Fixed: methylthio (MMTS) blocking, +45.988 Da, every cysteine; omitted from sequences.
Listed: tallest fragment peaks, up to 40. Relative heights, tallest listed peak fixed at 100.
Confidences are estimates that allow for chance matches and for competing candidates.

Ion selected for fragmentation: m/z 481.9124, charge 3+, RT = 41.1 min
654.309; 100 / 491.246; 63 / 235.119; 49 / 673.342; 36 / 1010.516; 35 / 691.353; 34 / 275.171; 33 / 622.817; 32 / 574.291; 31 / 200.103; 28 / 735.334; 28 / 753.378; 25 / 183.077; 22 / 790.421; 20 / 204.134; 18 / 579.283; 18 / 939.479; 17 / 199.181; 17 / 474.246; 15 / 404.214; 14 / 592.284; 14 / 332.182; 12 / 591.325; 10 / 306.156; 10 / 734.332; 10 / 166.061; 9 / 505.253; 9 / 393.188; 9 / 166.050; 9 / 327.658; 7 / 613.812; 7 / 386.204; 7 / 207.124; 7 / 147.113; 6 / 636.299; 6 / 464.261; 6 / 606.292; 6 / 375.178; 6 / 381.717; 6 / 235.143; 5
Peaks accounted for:
ion	m/z
y1 +K	147.113
y2 +G	204.134
y3 +A	275.171
y4 +E	404.214
y5 +S	491.246
y6 +Y	654.309
y6++	327.658
y7 +V	753.378
y9 +SV	939.479
y10 +A	1010.516
y11++ +H	574.291
y12++ +P	622.817
b2 +AQ	200.103
b5 +PHA	505.253
b6 +S	592.284
b7 +V	691.353
b8 +V	790.421
y4-H2O	386.204
y6-H2O	636.299
y12-H2O++	613.812
b2-NH3	183.077
b7-H2O	673.342
int PH-CO	207.124
int PH	235.119
int PHA	306.156
int PHAS	393.188
int PHASVV	591.325
Possible sequences:
* AQPHASVVYSEAGK 0.99
Chemical formula: C63H98N18O21
Theoretical neutral mass: 1442.7154 Da
Protein: Nuclear receptor corepressor 1 (Ncor1, Q60974)
Protein positions: 1908-1921
Precursor neutral mass: 1442.715 Da
Order taken from the database: A1-Q2

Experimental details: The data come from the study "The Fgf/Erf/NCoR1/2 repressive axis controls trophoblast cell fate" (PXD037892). Organism: Mus musculus. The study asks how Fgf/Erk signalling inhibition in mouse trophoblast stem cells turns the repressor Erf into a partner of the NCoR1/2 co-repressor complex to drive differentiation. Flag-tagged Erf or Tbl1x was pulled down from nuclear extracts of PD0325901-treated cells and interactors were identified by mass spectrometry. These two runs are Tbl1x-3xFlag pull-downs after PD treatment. Sample details: strain: TSGFP trophoblast stem cell line; material: trophoblast stem cells; genotype: Tbl1x-3xFlag overexpression; treatment: PD0325901; dose: 3 µM; extract: anti-FLAG co-immunoprecipitation of nuclear extract, on-bead digest; method: Orbitrap Fusion Lumos. Proteins were subjected to digestion with trypsin. The fragments were produced by HCD.